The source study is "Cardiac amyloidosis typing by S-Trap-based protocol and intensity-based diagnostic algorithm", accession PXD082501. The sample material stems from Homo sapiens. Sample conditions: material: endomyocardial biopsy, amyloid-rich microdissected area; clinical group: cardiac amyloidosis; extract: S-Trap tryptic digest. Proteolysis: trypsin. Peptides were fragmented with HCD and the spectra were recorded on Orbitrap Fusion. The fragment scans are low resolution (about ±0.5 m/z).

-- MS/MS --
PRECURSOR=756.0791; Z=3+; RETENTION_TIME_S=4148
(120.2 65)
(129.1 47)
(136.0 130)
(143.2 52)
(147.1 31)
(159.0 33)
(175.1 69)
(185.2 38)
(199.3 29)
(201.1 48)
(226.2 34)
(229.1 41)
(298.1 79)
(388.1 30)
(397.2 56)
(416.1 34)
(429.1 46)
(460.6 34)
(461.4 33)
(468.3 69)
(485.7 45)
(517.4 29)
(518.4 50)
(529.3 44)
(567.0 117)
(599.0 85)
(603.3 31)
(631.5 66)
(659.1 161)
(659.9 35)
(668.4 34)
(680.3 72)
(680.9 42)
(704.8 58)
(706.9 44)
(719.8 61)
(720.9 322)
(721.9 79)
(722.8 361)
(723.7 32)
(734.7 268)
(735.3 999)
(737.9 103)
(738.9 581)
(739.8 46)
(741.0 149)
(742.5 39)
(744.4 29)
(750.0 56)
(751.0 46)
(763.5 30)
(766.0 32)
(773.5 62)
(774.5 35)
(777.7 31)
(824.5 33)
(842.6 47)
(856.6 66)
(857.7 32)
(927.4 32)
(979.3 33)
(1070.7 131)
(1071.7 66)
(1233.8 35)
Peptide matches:
#1 LDLAGRDLTDYLM(+15.99)K(+14.02)ILTER (confidence 0.90)
Mods: oxidation on M13 and methylation on K14 | Molecular formula: C99H168N26O32S | Calculated monoisotopic mass: 2265.2039 Da | Cleavages seen: 9 of 18 | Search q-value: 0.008 | Measured neutral mass: 2265.215 Da
Marked peaks: 175.1: y1, 518.4: y4, 631.5: y5, 773.5: y6, 599.0: y9++, 706.9: y11++, 763.5: y12++, 229.1: b2, 1070.7: b10, 1233.8: b11, 201.1: a2, 738.9: b13-H2O++ or b13-NH3++, 136.0: imm Y, 774.5: y6 13C, 1071.7: b10 13C